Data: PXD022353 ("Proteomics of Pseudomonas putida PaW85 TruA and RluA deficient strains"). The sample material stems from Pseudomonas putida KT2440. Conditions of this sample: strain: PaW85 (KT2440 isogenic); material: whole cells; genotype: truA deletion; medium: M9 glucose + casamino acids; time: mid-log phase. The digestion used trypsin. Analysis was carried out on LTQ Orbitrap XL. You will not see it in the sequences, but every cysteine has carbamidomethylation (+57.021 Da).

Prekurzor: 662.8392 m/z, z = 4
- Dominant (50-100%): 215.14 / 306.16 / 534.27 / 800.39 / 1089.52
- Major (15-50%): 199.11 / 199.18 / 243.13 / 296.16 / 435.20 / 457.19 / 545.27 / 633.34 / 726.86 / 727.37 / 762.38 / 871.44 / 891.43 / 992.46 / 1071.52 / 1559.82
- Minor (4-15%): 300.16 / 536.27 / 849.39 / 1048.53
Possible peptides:
#1 VKLAGMEDGFGEILVPTEEVVEMR (90%)
Modified residues: none
Theoretical neutral mass: 2647.3237 Da
Intensity explained: 75%
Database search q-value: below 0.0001
Source protein: Transcription termination/antitermination protein NusG (nusG, Q88QP6)
Location: 26-49
Precursor neutral mass: 2647.328 Da
Order taken from the database: V1-F10, G11-V15, M23-R24
Fragment ions: 306.16 -> y2+; 435.20 -> y3+; 534.27 -> y4+; 633.34 -> y5+; 762.38 -> y6+; 891.43 -> y7+; 992.46 -> y8+; 1089.52 -> y9+; 545.27 -> y9++; 1048.53 -> b10+; 1559.82 -> b15+; 1071.52 -> y9-H2O+; 536.27 -> y9-H2O++; 199.11 -> internal PT; 215.14 -> internal EI-CO; 243.13 -> internal EI; 300.16 -> internal GEI